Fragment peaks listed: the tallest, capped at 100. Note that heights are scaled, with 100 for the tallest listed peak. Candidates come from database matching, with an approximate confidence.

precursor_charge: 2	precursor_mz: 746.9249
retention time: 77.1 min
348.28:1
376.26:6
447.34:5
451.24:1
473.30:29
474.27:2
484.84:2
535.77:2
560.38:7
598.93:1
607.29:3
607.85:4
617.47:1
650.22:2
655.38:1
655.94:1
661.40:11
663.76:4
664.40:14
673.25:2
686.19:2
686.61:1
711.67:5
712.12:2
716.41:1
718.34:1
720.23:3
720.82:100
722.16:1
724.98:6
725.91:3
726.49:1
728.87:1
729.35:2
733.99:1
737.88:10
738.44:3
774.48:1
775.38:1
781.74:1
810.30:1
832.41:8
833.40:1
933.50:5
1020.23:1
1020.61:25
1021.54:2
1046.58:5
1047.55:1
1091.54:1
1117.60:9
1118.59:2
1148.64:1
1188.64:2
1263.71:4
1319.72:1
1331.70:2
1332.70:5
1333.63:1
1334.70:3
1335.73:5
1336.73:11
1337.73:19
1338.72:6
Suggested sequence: (+304.21)-AALTPFDAGLGR 99%
Modifications: a TMTpro tag on the N-terminus
Calculated mass: 1491.8370 Da
Explained intensity: 34%
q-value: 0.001
Protein match: Aminomethyltransferase (gcvT, A0A291QGS8)
Location: 249-260
Termini: one end was not made by the enzyme
Assigned peaks: {"376.26": "b1", "447.34": "b2", "473.30": "y5", "474.27": "y5 iso1", "560.38": "b3", "661.40": "b4", "737.88": "precursor-H2O^2+", "832.41": "y8", "833.40": "y8 iso1", "933.50": "y9", "1020.61": "b7", "1021.54": "b7 iso1", "1046.58": "y10", "1047.55": "y10 iso1", "1117.60": "y11", "1118.59": "y11 iso1"}

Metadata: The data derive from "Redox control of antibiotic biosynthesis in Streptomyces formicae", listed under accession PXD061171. The sample was taken from Streptomyces formicae. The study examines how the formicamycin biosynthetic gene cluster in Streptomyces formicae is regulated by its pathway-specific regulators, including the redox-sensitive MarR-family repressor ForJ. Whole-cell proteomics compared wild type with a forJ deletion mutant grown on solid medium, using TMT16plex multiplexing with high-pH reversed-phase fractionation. enzyme=trypsin. Spectra were recorded on Orbitrap Eclipse using CID fragmentation. Fragment masses are of low resolution, good to about 0.5 m/z.